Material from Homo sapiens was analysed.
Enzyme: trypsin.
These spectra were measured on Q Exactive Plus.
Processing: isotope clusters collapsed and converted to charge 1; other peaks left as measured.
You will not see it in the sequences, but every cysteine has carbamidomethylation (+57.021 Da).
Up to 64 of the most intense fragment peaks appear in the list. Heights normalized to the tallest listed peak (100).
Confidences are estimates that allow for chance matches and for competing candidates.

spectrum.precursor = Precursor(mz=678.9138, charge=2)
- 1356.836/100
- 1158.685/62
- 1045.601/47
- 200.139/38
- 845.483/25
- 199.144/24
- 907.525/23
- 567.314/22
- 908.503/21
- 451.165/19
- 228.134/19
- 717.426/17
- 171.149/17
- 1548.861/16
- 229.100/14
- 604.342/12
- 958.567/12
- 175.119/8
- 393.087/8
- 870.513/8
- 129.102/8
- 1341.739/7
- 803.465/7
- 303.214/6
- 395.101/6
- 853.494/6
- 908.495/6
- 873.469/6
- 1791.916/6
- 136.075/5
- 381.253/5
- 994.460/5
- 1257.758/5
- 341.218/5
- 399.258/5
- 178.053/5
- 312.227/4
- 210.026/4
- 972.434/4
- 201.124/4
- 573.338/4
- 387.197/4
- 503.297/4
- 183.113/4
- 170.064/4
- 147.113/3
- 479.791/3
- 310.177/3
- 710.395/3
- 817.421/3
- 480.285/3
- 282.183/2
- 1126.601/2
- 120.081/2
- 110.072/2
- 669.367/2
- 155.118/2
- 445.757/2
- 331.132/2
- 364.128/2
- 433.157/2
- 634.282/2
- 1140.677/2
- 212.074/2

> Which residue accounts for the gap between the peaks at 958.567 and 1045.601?
The peaks are 87.034 apart, matching serine (S) with residue mass 87.032.

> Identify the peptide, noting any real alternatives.
VVISLQLTAEKR
Conf.: secure

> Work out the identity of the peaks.
171.15 a(2), 175.12 y(1), 199.14 b(2), 303.21 y(2), 312.23 b(3), 381.25 b(4)-18, 399.26 b(4), 479.79 y(8)^2, 503.30 y(4), 604.34 y(5), 717.43 y(6), 845.48 y(7), 958.57 y(8), 1045.60 y(9), 1140.68 y(10)-18, 1158.69 y(10), 1257.76 y(11)

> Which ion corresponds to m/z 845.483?
Peak m/z 845.483 -> y(7): the last 7 residues (QLTAEKR), charge 1+.

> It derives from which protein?
Peroxiredoxin-6 (PRDX6, P30041), residues 163 to 174.